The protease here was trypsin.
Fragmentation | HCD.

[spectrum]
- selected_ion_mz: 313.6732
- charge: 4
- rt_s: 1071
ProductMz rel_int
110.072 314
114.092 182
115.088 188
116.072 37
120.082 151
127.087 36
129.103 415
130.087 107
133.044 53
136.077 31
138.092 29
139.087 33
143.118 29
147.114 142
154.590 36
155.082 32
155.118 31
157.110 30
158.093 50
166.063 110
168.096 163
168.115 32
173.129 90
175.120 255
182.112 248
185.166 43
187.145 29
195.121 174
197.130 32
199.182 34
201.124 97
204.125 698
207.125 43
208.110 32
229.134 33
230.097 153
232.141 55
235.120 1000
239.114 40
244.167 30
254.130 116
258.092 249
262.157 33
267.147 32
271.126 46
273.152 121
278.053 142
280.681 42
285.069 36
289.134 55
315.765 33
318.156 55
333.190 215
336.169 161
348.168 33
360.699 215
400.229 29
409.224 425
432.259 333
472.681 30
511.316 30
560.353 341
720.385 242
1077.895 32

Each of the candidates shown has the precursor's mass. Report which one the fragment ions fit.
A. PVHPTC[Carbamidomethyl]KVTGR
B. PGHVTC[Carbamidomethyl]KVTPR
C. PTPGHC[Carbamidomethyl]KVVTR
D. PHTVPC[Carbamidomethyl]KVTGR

Which one? D, PHTVPC[Carbamidomethyl]KVTGR.

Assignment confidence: 99%
Identified fragments: 110.072 imm. H; 133.044 imm. C(cam); 157.110 y1-18; 158.093 y1-17; 173.129 TV-28 internal; 175.120 y1; 197.130 VP internal; 201.124 TV internal; 207.125 a2; 230.097 PC[Carbamidomethyl]-28 internal; 232.141 y2; 235.120 b2; 239.114 HT internal; 258.092 PC[Carbamidomethyl] internal; 273.152 y7^3+; 280.681 y5^2+; 289.134 C[Carbamidomethyl]K internal; 318.156 b3-18; 333.190 y3; 336.169 b3; 360.699 y6^2+; 409.224 y7^2+; 432.259 y4; 560.353 y5; 720.385 y6